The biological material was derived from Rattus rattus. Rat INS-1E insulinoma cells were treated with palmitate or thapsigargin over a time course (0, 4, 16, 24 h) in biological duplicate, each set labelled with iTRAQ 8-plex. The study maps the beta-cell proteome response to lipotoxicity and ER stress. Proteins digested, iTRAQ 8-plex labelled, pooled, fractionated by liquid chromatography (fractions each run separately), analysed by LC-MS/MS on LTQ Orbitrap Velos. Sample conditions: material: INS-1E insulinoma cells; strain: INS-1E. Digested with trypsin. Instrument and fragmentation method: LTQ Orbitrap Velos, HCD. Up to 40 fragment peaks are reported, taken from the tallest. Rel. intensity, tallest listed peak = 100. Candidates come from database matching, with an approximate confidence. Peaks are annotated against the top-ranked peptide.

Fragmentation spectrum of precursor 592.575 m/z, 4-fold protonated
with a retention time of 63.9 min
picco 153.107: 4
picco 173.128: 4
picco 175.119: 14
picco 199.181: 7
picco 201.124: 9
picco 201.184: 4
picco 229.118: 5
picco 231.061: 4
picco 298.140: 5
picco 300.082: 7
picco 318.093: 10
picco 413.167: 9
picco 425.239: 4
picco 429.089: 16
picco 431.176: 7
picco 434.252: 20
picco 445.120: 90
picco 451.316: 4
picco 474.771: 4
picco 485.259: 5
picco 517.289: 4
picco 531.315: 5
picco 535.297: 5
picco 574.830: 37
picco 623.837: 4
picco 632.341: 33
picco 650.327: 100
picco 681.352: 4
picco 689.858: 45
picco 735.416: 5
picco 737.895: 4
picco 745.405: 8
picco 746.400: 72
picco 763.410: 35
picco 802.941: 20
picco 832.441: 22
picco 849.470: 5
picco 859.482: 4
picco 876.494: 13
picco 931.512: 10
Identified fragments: y1 = 175.119, y7 = 849.470, y7++ = 425.239, y8++ = 474.771, y9++ = 531.315, y10++ = 574.830, y11++ = 632.341, y12++ = 689.858, y13++ = 746.400, y14++ = 802.941, y15++ = 859.482, b1 = 434.252, b2 = 535.297, b3 = 650.327, b4 = 763.410, b5 = 876.494, y4-NH3 = 485.259, y7-NH3 = 832.441, y8-NH3 = 931.512, y11-NH3++ = 623.837, y12-NH3++ = 681.352, y13-NH3++ = 737.895, b2-H2O = 517.289, b4-H2O = 745.405, a4 = 735.416, internal-SL-CO = 173.128, internal-SL = 201.124, internal-DL = 229.118, internal-DD = 231.061, internal-DDS-H2O = 300.082, internal-DDS = 318.093, internal-LDDS = 431.176
First choice: (+304.21)-ETDLLLDDSLVSLFGNRR [very high, 99%]
PTMs: an iTRAQ 8-plex tag on the N-terminus
Theoretical neutral mass: 2366.2748 Da
Share of listed intensity explained: 79%
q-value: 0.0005
Source protein: Peroxiredoxin-5, mitochondrial (Prdx5, Q9R063)
Precursor neutral mass: 2366.271 Da